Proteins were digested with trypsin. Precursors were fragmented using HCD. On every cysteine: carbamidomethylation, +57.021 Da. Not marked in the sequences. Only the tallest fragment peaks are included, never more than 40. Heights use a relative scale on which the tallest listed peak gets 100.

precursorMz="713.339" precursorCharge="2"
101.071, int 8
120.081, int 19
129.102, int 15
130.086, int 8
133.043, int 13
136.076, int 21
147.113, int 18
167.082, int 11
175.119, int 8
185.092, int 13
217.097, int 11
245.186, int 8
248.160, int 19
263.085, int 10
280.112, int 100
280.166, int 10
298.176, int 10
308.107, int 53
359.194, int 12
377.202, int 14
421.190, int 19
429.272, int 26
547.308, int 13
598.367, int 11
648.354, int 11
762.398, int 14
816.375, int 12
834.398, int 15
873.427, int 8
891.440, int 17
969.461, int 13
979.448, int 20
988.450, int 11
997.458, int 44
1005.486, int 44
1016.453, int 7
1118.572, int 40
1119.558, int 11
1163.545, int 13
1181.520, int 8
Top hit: CFLNENTGIETK [0.99]
PTMs: only the fixed ones | Monoisotopic mass: 1424.6606 Da | Matched intensity: 61% | Bond coverage: 9 of 11 | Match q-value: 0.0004 | Cleavage: one end was not made by the enzyme | Order not shown by the fragments: C1-F2, G8-I9
Peak assignments:
ion	m/z
y1	147.113
y2	248.160
y3	377.202
y5	547.308
y6	648.354
y7	762.398
y8	891.440
y9	1005.486
y10	1118.572
b2	308.107
b3	421.190
y1-H2O	129.102
y1-NH3	130.086
y3-H2O	359.194
y8-H2O	873.427
y9-NH3	988.450
a1	133.043
a2	280.112
imm(F)	120.081